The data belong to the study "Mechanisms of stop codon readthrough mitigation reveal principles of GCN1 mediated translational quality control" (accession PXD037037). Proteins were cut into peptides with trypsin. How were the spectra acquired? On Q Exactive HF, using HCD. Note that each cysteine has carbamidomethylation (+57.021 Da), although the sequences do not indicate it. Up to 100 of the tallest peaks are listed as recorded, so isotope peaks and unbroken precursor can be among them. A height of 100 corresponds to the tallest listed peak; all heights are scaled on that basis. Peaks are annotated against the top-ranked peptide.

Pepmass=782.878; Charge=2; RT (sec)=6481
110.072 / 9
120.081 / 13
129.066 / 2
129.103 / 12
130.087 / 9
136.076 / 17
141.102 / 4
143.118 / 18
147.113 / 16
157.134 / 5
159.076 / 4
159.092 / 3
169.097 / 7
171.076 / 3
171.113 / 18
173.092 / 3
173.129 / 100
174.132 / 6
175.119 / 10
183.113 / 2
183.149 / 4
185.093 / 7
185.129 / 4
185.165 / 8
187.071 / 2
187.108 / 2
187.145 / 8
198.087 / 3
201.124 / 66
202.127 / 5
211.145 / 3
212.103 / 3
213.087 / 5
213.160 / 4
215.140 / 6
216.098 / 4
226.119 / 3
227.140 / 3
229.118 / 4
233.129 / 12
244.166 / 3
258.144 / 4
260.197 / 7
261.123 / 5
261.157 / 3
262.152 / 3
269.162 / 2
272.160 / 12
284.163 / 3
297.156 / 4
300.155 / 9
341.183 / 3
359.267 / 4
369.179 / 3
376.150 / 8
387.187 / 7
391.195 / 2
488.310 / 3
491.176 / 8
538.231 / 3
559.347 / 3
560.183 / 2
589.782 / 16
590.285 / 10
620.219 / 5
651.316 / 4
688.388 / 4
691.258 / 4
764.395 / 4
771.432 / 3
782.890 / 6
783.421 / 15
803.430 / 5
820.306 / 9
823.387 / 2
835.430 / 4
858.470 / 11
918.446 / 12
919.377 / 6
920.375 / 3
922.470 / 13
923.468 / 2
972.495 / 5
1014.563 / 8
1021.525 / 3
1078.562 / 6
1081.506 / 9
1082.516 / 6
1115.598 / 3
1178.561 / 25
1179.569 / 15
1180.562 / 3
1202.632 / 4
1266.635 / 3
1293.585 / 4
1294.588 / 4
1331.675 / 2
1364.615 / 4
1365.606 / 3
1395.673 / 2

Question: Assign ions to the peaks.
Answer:
y1 147.113
y2 260.197
y3 359.267
y4 488.310
y5 559.347
y6 688.388
y8 918.446
y9 1081.506
y10 1178.561
y10^2 589.782
y11 1293.585
y12 1364.615
b2 201.124
b3 272.160
b4 387.187
y1-H2O 129.103
y1-NH3 130.087
b2-H2O 183.113
b4-H2O 369.179
a2 173.129
a3 244.166
internal LA-CO 157.134
internal AD-CO 159.076
internal DP-CO 185.093
internal LA 185.129
internal VL-CO 185.165
internal AD 187.071
internal DP 213.087
internal VL 213.160
internal EV 229.118
internal PY-CO 233.129
internal PY 261.123
internal LAD 300.155
internal DPY 376.150
internal DPYD 491.176
internal PYDDE 620.219
internal PYDDEA 691.258
Y immonium 136.076
a2 13C 174.132
b2 13C 202.127
y10^2 13C 590.285
y9 13C 1082.516
y10 13C 1179.569
y10 13C2 1180.562
y11 13C 1294.588

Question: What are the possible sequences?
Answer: SLADPYDDEAEVLK [confident]

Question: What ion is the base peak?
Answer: That's a2 at m/z 173.129, in other words the first 2 residues (SL), charge 1+, minus CO.